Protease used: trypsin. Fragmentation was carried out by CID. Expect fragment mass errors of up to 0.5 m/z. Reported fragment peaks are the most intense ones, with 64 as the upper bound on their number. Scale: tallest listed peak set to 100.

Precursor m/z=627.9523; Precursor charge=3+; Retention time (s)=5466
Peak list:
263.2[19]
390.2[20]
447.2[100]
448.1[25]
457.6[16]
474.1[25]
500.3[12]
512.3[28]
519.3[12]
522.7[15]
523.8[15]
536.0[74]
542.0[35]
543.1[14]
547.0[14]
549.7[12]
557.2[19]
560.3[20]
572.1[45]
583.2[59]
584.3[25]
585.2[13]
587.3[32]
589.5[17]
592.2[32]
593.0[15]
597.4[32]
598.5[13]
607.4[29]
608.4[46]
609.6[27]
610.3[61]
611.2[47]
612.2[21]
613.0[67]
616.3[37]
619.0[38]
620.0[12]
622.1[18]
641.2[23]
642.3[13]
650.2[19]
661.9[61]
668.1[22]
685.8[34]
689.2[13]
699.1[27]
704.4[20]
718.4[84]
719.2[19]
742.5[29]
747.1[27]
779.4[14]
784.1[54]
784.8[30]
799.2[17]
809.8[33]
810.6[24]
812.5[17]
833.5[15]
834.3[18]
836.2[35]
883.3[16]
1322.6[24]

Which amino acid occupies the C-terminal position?
That is arginine (R).

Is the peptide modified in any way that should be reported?
Yes. Present: cyclisation to pyroglutamate on the N-terminus and oxidation on M10.

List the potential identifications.
(pyro)-QFPNIDNAYM(ox)ELGTNR
Certainty: almost certain
Competing matches: n/a

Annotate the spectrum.
390.2,y3
447.2,y4
560.3,y5
689.2,y6
836.2,y7
500.3,y8^2
536.0,y9^2
650.2,y11^2
812.5,y14^2
583.2,b5
883.3,b8
597.4,b10^2
1322.6,b11
661.9,b11^2
718.4,b12^2
747.1,b13^2
622.1,parent-18^3
448.1,y4 iso1
584.3,b5 iso1

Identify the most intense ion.
The signal at m/z 447.2 corresponds to y4, namely the last 4 residues (GTNR), charge 1+.

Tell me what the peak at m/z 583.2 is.
The ion b5 accounts for m/z 583.2: the first 5 residues (QFPNI), charge 1+.

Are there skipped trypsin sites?
It has none.

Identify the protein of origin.
Glutamine-binding periplasmic protein (glnH, P0AEQ5), residues 157 to 172.